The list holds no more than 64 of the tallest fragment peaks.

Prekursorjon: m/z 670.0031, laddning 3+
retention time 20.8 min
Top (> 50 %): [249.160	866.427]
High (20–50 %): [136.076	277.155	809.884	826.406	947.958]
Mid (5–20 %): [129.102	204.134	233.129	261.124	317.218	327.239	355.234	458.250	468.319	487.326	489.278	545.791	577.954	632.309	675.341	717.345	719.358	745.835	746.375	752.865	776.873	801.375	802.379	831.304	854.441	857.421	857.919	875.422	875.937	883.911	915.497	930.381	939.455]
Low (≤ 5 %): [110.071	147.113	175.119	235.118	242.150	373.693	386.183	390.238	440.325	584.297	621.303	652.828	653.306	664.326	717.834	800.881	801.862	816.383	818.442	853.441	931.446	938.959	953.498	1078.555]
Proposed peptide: IYLNAERC[Propionamide]VEAADRGEK (leaning)
Neutral mass: 2006.987 Da
Ions assigned:
129.102: y1-H2O
136.076: imm(Y)
147.113: y1
249.160: a2
277.155: b2
373.693: y7^2
390.238: b3
489.278: y4
577.954: y15^3
632.309: y16^3
652.828: y11^2
664.326: precursor-NH3^3
675.341: y6
717.345: y12^2
746.375: y7
752.865: y13^2
800.881: y14-H2O^2
801.375: y14-NH3^2
809.884: y14^2
857.919: b15-H2O^2
866.427: y15^2
875.422: y8
931.446: b16^2
938.959: y16-H2O^2
939.455: y16-H2O^2 iso1
947.958: y16^2

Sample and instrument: Species sampled: Akkermansia muciniphila ATCC BAA-835. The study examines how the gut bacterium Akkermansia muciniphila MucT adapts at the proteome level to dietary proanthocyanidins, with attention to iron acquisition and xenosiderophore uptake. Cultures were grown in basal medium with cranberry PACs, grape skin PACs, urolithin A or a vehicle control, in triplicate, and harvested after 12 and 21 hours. Recorded for this sample: strain: MucT (ATCC BAA-835); material: cells; medium: basal medium; treatment: vehicle control; time: 12 h. The peptides result from digestion with trypsin. Instrument and fragmentation method: Orbitrap Exploris 480, HCD.